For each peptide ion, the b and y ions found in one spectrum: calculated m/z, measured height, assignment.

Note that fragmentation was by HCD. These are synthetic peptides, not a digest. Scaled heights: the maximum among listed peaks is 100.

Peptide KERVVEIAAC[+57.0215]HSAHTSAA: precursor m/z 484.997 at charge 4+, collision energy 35
161.092 100 y2
248.124 10 y3
257.161 4 b4(2+)
258.145 12 b2
261.124 7 y8(3+)
306.695 15 b5(2+)
349.172 6 y4
371.216 33 b6(2+)
386.210 6 b10(3+)
427.758 33 b7(2+)
431.896 10 b11(3+)
460.907 7 b12(3+)
463.277 53 b8(2+)
484.586 20 b13(3+)
486.231 13 y5
498.795 31 b9(2+)
506.717 5 y10(2+)
530.272 54 b14(3+)
542.235 16 y11(2+)
557.268 10 y6
563.955 20 b15(3+)
578.811 12 b10(2+)
603.628 18 y17(3+)
644.300 19 y7
690.856 12 b12(2+)
726.375 26 b13(2+)
741.425 24 b6
794.904 11 b14(2+)
854.509 7 b7
925.547 5 b8
996.584 9 b9
1156.614 4 b10

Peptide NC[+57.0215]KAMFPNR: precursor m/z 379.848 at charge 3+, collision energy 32
175.119 31 y1
193.611 15 y3(2+)
267.145 1 y4(2+)
275.081 8 b2
289.162 15 y2
386.215 100 y3
403.176 3 b3
425.191 1 b7(2+)
432.231 1 y7(2+)
474.213 14 b4
533.283 13 y4
605.253 4 b5
664.324 6 y5
735.361 6 y6

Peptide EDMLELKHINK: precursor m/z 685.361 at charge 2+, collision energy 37
147.113 19 y1
245.077 100 b2
261.156 45 y2
374.240 14 y3
376.117 33 b3
376.742 2 y6(2+)
489.201 8 b4
497.806 7 y8(2+)
511.299 47 y4
563.326 5 y9(2+)
618.244 5 b5
620.840 3 y10(2+)
639.394 18 y5
752.478 17 y6
881.520 26 y7
994.604 13 y8
1109.566 2 b9
1125.645 4 y9

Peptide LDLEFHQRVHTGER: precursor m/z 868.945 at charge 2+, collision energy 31
175.119 12 y1
229.118 1 b2
342.202 1 b3
361.183 1 y3
462.231 2 y4
471.245 1 b4
560.292 2 y9(2+)
599.290 3 y5
618.313 1 b5
633.826 17 y10(2+)
638.333 1 b10(2+)
688.857 1 b11(2+)
698.347 5 y11(2+)
698.358 5 y6
754.889 100 y12(2+)
781.889 2 b13(2+)
812.403 2 y13(2+)
854.459 1 y7
883.431 1 b7
982.518 1 y8
1039.532 2 b8
1138.600 1 b9
1275.659 2 b10
1562.771 7 b13

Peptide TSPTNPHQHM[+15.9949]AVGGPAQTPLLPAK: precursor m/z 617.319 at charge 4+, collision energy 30
147.113 17 y1
189.087 29 b2
218.150 3 y2
315.203 80 y3
319.715 45 y6(2+)
370.239 9 y7(2+)
428.287 18 y4
501.230 3 b5
518.313 2 y10(2+)
533.916 2 b16(3+)
541.371 9 y5
574.251 3 b10(2+)
609.770 8 b11(2+)
610.285 6 b18(3+)
638.424 100 y6
659.304 10 b12(2+)
687.815 6 b13(2+)
716.325 61 b14(2+)
739.471 35 y7
760.064 2 y22(3+)
800.370 32 b16(2+)
864.400 17 b17(2+)
867.530 6 y8

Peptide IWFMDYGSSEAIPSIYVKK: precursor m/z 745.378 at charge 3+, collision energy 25
147.113 1 y1
275.208 2 y2
300.171 32 b2
374.276 1 y3
417.758 11 y7(2+)
447.239 6 b3
474.300 1 y8(2+)
537.340 3 y4
578.280 1 b4
617.856 1 y11(2+)
650.424 1 y5
661.372 1 y12(2+)
689.882 5 y13(2+)
693.307 2 b5
737.456 1 y6
771.414 9 y14(2+)
828.928 13 y15(2+)
834.508 51 y7
856.370 2 b6
894.448 25 y16(2+)
913.391 1 b7
947.592 6 y8
967.982 100 y17(2+)
1000.423 1 b8
1018.630 7 y9
1061.022 16 y18(2+)
1087.455 1 b9
1147.672 2 y10
1216.498 2 b10
1234.704 3 y11
1287.535 6 b11
1321.736 2 y12
1378.758 4 y13
1400.619 1 b12
1541.821 1 y14
1656.848 1 y15

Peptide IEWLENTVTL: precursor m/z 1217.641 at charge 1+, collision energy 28
233.150 2 y2
243.134 20 b2
429.213 100 b3
542.297 38 b4
671.340 38 b5
676.351 5 y6
785.383 22 b6
886.430 46 b7
975.515 4 y8
985.499 24 b8
1086.547 9 b9

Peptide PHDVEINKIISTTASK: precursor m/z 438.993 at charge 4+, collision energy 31
147.113 100 y1
203.618 9 y4(2+)
234.145 58 y2
235.119 58 b2
254.142 5 y5(2+)
305.182 48 y3
350.146 52 b3
406.230 78 y4
449.214 43 b4
467.243 20 b8(2+)
507.275 34 b14(3+)
507.277 34 y5
523.785 51 b9(2+)
531.811 8 y10(2+)
578.257 67 b5
580.327 24 b10(2+)
594.309 45 y6
691.341 25 b6
707.393 28 y7
805.384 27 b7
820.477 11 y8
933.479 8 b8

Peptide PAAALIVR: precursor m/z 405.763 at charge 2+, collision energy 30
169.097 44 b2
175.119 15 y1
240.134 20 b3
250.681 1 y4(2+)
274.187 4 y2
311.171 8 b4
387.271 10 y3
424.255 3 b5
500.355 19 y4
537.340 1 b6
571.393 31 y5
642.430 98 y6
713.467 100 y7